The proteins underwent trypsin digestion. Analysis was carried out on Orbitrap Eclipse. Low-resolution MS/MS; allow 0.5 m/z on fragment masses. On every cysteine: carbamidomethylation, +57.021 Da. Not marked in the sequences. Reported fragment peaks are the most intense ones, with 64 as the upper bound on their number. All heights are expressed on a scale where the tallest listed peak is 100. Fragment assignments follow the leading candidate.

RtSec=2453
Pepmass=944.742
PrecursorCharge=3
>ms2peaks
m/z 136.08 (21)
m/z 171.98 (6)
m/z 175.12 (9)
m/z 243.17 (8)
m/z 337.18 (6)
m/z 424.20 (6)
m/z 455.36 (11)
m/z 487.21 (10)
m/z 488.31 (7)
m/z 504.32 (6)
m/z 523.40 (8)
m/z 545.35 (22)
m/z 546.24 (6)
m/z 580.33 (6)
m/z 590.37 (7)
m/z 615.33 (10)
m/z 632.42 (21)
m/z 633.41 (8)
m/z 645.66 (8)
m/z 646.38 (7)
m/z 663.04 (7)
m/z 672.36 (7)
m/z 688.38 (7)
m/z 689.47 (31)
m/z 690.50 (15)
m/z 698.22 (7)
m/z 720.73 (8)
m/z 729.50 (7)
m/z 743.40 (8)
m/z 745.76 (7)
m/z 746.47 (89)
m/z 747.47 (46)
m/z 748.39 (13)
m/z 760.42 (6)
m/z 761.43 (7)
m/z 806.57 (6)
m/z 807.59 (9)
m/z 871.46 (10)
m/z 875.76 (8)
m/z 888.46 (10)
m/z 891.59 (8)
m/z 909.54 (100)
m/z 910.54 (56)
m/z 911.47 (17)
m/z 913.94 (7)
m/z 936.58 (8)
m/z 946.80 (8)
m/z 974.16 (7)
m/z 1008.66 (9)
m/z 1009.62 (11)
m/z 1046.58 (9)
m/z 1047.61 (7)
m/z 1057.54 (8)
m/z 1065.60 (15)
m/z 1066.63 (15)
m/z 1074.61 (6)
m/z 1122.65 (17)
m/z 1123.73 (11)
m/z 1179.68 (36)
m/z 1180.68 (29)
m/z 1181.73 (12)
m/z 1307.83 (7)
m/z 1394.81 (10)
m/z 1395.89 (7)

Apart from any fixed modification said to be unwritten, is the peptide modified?
Yes, it bears oxidation on M6.

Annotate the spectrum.
175.12	y(1) +R
545.35	y(5)
632.42	y(6) +S
689.47	y(7) +G
746.47	y(8) +G
909.54	y(9) +Y
455.36	y(9)++
1008.66	y(10) +V
1065.60	y(11) +G
1122.65	y(12) +G
1179.68	y(13) +G
590.37	y(13)++
1307.83	y(14) +Q
1394.81	y(15) +S
698.22	y(15)++
243.17	b(3) +GNA
504.32	b(6) +GGM[Oxidation]
760.42	b(8) +QQ
888.46	b(9) +Q
1074.61	b(10) +W
672.36	y(7)-NH3
729.50	y(8)-NH3
891.59	y(9)-H2O
487.21	b(6)-NH3
743.40	b(8)-NH3
1057.54	b(10)-NH3
1046.58	a(10)
615.33	b(7)-NH3 or y(6)-NH3
136.08	imm. Y
546.24	y(5) isotope
633.41	y(6) isotope
690.50	y(7) isotope
747.47	y(8) isotope
910.54	y(9) isotope
1123.73	y(12) isotope
1180.68	y(13) isotope
1395.89	y(15) isotope

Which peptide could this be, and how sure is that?
GNAGGM[Oxidation]QQQWGSGYSQGGGVYGGSGGQQR - confident

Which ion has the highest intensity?
m/z 909.54 is due to y(9), that is, the last 9 residues (YGGSGGQQR), charge 1+.